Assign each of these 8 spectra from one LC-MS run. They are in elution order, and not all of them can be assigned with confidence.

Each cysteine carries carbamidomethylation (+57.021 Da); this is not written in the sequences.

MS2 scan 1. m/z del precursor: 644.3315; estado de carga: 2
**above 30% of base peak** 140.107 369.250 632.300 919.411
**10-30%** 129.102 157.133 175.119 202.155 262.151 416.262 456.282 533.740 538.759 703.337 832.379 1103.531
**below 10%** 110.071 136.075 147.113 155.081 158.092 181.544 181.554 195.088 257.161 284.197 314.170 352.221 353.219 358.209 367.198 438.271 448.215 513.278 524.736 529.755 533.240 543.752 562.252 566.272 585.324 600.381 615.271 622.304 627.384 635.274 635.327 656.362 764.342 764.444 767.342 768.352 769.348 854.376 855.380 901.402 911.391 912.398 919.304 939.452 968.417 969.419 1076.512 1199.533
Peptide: K[+56.0262]K[+56.0262]SEAPSGESR (probable, 90%)
Theoretical neutral mass: 1286.6466 Da
Mass error: +1.4 ppm
Bonds covered: 8 of 10
Precursor neutral mass: 1286.648 Da
What each peak is:
157.13: a1+
158.09: y1-NH3+
175.12: y1+
262.15: y2+
352.22: b2-NH3+
369.25: b2+
438.27: b3-H2O+
448.22: y4+
456.28: b3+
543.75: y10-NH3++
585.32: b4+
615.27: y6-NH3+
632.30: y6+
635.33: precursor-H2O++
656.36: b5+
703.34: y7+
832.38: y8+
901.40: y9-H2O+
919.41: y9+
1103.53: y10+

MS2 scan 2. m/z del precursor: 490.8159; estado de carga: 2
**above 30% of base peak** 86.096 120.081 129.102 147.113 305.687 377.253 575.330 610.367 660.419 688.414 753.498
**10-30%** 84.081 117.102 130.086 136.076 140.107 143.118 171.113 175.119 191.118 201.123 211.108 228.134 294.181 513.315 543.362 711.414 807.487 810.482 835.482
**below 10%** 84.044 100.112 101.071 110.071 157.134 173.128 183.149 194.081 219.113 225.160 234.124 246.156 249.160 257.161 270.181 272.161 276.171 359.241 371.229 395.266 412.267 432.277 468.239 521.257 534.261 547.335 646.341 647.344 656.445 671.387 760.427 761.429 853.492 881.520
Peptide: VQPIK[+56.0262]LAR (probable, 90%)
Theoretical neutral mass: 979.6179 Da
Mass error: -0.6 ppm
Bonds covered: 6 of 7
Organism: Homo sapiens
Precursor neutral mass: 979.617 Da
What each peak is:
84.04: Q-NH3 immonium
86.10: L/I immonium
101.07: Q immonium
175.12: y1+
211.11: b2-NH3+
228.13: b2+
246.16: y2+
359.24: y3+
377.25: y6++
395.27: int PIK[+56.0262]
543.36: y4+
656.45: y5+
753.50: y6+

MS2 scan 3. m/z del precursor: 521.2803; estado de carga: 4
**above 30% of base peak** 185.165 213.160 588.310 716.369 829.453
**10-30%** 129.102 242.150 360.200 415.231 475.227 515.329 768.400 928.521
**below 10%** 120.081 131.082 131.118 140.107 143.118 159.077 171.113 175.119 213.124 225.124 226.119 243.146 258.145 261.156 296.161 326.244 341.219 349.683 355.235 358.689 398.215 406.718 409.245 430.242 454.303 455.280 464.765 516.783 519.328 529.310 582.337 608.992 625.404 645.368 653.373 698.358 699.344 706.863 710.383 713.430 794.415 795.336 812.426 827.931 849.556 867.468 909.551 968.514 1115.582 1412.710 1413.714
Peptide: TGVAVNKPAEFTVDAK[+56.0262]HGGK (possible, 40%); or anything else (possible, 60%)
Precursor neutral mass: 2081.092 Da
What each peak is:
120.08: F immonium
129.10: y1-H2O+
131.08: y3++
159.08: b2+
243.15: y3-H2O+
258.15: b3+
261.16: y3+
398.22: y4+
516.78: precursor-H2O++++
582.34: y5+
608.99: y17+++
653.37: y6+
706.86: y13++
768.40: y7+
827.93: y15++
867.47: y8+
968.51: y9+
1115.58: y10+
1412.71: y13+
1413.71: y13+ M+1

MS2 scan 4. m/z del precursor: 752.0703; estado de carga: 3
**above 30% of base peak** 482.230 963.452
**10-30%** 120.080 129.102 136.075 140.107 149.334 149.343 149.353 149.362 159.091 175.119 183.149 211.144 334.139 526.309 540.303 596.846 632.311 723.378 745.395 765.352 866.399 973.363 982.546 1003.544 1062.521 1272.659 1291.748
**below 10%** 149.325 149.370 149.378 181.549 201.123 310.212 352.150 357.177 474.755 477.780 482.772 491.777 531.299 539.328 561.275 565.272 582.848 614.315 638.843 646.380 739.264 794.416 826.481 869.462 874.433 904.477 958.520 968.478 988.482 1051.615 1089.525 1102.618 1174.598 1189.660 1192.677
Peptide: KFGK[+56.0262]HGGTIPIVPTAEFQDR (unlikely, 35%); or anything else (likely, 65%)
Precursor neutral mass: 2253.189 Da
What each peak is:
120.08: F immonium
175.12: y1+
183.15: int IP-CO
211.14: int IP
310.21: int PIV
482.23: y8++
482.77: b9-H2O++
491.78: b9++
531.30: b10-H2O++
540.30: b10++
565.27: y4+
596.85: b11++
646.38: b12++
765.35: y6+
866.40: y7+
869.46: b8+
963.45: y8+
982.55: b9+
1062.52: y9+
1192.68: b11+
1272.66: y11+
1291.75: b12+

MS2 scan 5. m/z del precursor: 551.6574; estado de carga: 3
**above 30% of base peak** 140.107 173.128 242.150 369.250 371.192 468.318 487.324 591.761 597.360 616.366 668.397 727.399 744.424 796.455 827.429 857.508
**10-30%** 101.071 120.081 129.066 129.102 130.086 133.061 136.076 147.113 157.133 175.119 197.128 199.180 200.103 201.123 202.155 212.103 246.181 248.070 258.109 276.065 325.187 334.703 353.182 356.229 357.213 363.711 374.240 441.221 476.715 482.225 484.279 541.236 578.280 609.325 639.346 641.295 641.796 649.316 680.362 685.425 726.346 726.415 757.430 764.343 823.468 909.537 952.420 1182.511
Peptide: K[+56.0262]K[+56.0262]VEAQLQELQVK (possible, 55%); or [+56.0262]-KK[+56.0262]VEAQLQELQVK (unlikely, 35%)
Organism: Homo sapiens
Precursor neutral mass: 1651.950 Da
What each peak is for the first candidate:
101.07: Q immonium
129.10: y1-H2O+
130.09: y1-NH3+
147.11: y1+
157.13: a1+
200.10: int AQ
242.15: int QL
246.18: y2+
258.11: int QE
334.70: b5++
353.18: int LQE-H2O
356.23: y3-H2O+
357.21: y3-NH3+
363.71: y6-H2O++
369.25: b2+
371.19: int LQE
374.24: y3+
468.32: b3+
484.28: y8-H2O++
487.32: y4+
597.36: b4+
616.37: y5+
668.40: b5+
726.42: y6-H2O+
727.40: y6-NH3+
744.42: y6+
796.46: b6+
857.51: y7+
909.54: b7+

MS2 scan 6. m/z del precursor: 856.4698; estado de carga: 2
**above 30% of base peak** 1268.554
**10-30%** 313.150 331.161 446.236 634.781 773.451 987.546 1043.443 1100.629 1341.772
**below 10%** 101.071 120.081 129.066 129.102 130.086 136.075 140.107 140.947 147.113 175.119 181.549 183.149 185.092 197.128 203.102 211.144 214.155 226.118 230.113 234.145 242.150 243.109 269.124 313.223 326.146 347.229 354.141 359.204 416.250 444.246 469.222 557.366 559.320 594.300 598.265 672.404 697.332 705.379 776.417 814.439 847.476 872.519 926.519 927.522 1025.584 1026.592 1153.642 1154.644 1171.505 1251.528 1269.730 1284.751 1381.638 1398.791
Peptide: GAGGQGK[+56.0262]LDVTILSPSR (probable, 90%)
Theoretical neutral mass: 1710.9264 Da
Mass error: -0.8 ppm
Bonds covered: 13 of 16
Organism: Homo sapiens
Precursor neutral mass: 1710.925 Da
What each peak is:
101.07: a2+
129.07: b2+
175.12: y1+
243.11: b4+
354.14: b5-NH3+
359.20: y3+
446.24: y4+
559.32: y5+
594.30: b7-H2O+
672.40: y6+
773.45: y7+
872.52: y8+
987.55: y9+
1100.63: y10+
1284.75: y11+
1341.77: y12+

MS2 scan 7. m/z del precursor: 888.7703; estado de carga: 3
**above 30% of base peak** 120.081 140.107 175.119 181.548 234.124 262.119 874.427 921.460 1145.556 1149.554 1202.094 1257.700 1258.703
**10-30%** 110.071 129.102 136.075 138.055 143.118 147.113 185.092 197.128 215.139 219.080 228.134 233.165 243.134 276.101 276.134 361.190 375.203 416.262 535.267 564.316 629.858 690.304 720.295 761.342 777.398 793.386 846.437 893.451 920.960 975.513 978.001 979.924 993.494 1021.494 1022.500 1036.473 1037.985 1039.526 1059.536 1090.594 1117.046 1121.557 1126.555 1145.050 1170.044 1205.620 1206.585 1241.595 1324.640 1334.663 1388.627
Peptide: NFIGDYIGMEEHPELQQFVGK[+56.0262]R picked at isotope +1 (possible, 40%); or anything else (possible, 60%)
Precursor neutral mass: 2663.289 Da (M+1 peak)
What each peak is:
110.07: H immonium
120.08: F immonium
136.08: Y immonium
175.12: y1+
234.12: a2+
262.12: b2+
375.20: b3+
416.26: y3+
920.96: y15++
921.46: y15++ M+1
1145.05: y19++
1145.56: y19++ M+1
1257.70: y10+
1258.70: y10+ M+1

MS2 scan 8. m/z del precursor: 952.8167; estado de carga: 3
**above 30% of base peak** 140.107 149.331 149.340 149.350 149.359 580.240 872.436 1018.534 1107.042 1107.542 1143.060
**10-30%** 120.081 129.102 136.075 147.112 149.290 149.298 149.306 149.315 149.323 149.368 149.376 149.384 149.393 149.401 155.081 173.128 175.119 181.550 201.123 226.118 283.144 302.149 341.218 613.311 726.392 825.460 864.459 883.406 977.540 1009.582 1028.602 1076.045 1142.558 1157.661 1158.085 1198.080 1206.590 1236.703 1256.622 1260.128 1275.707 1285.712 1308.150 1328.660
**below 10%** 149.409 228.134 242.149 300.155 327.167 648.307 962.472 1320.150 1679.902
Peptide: AGLPGFYDPCVGEEKNLK[+56.0262]VLYQFR (possible, 40%); or anything else (possible, 60%)
Precursor neutral mass: 2855.428 Da
What each peak is:
120.08: F immonium
136.08: Y immonium
175.12: y1+
242.15: b3+
613.31: y4+
726.39: y5+
825.46: y6+
872.44: y21+++
1009.58: y7+
1018.53: y16++
1076.05: y17++
1236.70: y9+
1308.15: y21++
1679.90: y13+

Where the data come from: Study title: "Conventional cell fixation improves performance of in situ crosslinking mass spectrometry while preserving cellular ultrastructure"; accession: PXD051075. Organisms in this study: Escherichia coli and Homo sapiens. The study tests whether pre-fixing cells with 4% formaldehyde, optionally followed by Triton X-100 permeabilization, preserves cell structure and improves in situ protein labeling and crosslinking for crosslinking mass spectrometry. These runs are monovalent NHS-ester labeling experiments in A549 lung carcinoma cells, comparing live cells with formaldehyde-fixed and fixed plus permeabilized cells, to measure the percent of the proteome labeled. Live, formaldehyde-fixed or fixed+permeabilized A549 cells labeled with 1 mM NHS ester for 30 min, Tris-quenched, formaldehyde reversed by boiling, SP3 cleanup, trypsin digest, C18 ZipTip; nanoLC C18 50 cm, Orbitrap Eclipse DDA stepped HCD. Sample conditions: strain: A549; material: cells; treatment: 4% formaldehyde fixation; dose: 1 mM labeling reagent; time: 30 min labeling; medium: Ham's F-12K with 10% FBS. Enzyme: trypsin. Fragmentation was carried out by HCD, with Orbitrap Eclipse as the instrument.